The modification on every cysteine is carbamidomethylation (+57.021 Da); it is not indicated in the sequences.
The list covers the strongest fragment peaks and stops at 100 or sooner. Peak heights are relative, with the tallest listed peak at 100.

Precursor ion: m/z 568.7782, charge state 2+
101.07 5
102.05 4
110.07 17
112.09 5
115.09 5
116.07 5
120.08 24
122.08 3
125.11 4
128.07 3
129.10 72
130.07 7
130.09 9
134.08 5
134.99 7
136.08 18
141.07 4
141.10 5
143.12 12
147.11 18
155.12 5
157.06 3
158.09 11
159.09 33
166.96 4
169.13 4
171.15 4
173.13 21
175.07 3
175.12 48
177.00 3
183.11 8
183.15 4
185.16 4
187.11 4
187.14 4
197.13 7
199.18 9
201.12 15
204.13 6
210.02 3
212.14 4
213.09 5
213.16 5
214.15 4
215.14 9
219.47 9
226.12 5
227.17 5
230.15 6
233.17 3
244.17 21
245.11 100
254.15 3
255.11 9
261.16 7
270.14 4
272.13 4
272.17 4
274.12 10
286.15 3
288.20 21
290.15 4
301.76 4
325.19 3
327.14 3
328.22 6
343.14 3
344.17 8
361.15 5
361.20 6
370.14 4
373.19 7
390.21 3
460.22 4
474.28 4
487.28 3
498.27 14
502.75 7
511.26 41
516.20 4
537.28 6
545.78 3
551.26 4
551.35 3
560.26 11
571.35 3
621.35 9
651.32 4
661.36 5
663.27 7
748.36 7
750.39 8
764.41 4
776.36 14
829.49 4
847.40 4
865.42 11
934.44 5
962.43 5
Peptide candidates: {"DRDEFLWR": "99%"}
Formula: C51H73N15O15
Monoisotopic mass: 1135.5411 Da
Mass error: +0.7 ppm
Matched intensity: 31%
Cleavages seen: 7 of 7
Neutral mass: 1135.542 Da
Residues the ladder does not order: none
What each peak is: 102.05 -> Imm-E, 112.09 -> Imm-R-NH3, 120.08 -> Imm-F, 158.09 -> y1-NH3+, 159.09 -> Imm-W, 175.12 -> y1+, 255.11 -> b2-NH3+, 272.13 -> b2+, 344.17 -> y2-NH3+, 361.20 -> y2+, 370.14 -> b3-NH3+, 474.28 -> y3+, 502.75 -> y7-NH3++, 511.26 -> y7++, 516.20 -> b4+, 560.26 -> prec-NH3++, 621.35 -> y4+, 663.27 -> b5+, 748.36 -> a6+, 750.39 -> y5+, 776.36 -> b6+, 847.40 -> y6-H2O+, 865.42 -> y6+, 962.43 -> b7+

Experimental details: The analysed material came from Arabidopsis thaliana. Experimental condition: material: 7-day-old seedling lysate. The digestion used trypsin. MS instrument: Q Exactive HF-X.